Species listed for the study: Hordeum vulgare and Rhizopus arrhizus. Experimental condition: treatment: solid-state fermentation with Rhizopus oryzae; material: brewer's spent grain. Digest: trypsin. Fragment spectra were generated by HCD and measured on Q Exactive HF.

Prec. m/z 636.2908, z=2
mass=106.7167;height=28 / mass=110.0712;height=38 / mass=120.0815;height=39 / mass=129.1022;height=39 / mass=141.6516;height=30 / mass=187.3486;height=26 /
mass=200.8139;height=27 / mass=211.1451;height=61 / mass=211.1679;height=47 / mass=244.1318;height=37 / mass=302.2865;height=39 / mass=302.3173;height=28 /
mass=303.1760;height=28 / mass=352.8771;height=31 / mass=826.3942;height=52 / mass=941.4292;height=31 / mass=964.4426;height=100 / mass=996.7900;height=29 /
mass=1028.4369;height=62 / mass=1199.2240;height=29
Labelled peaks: 303.1760 y3; 826.3942 y7; 941.4292 y8; 1028.4369 y9; 244.1318 b3; 120.0815 imm(F)
Ranked matches:
1. SGVSDFTM(+15.99)QAGR: 70%
Measured neutral mass: 1270.567 Da